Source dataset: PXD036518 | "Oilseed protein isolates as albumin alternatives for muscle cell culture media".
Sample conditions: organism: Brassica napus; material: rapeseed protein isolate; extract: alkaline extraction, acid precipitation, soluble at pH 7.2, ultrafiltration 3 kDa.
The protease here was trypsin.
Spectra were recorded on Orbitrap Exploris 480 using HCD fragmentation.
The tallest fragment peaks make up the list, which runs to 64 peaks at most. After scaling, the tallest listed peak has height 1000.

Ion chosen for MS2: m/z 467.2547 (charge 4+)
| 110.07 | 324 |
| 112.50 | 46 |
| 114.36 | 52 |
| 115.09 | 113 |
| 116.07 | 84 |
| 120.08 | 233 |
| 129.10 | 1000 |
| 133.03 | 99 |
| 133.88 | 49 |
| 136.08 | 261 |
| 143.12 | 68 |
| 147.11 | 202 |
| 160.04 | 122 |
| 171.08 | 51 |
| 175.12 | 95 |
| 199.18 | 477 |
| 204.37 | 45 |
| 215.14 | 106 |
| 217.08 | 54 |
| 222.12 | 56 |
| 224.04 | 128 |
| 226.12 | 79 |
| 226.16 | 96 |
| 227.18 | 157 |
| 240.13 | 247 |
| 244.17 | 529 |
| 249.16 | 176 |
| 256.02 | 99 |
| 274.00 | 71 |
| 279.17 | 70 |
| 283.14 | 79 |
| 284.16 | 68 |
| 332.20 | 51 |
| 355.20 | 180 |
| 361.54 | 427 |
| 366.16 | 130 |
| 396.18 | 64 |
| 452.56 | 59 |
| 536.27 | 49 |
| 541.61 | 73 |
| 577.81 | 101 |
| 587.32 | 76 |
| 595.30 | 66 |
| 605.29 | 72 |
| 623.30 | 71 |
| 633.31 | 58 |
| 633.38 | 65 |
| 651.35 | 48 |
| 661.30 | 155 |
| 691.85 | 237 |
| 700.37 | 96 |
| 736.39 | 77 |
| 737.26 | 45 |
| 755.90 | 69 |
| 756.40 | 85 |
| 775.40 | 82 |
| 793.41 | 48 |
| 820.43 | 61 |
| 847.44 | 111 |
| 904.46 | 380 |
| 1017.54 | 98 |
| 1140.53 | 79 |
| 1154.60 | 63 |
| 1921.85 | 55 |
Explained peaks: y1 +K = 147.11, y2 +P = 244.17, y6 = 700.37, y7 +F = 847.44, y8 +G = 904.46, y9 +I = 1017.54, y10 +H = 1154.60, y10 2+ = 577.81, y12 2+ +PM = 691.85, y13 2+ +K = 755.90, y14 2+ +E = 820.43, b2 +II = 227.18, y1-H2O = 129.10, y2-H2O = 226.16, y3-H2O = 355.20, a2 = 199.18, internal PMH = 366.16, Imm-H = 110.07, Imm-F = 120.08, y13 2+ 13C = 756.40
Peptide call: IIEKPMHIGFLT[-18.0106]MEPK - about even; else IIEKPMHIGFLTME[-18.0106]PK - about even
Localization is not certain.
Observed mass: 1864.990 Da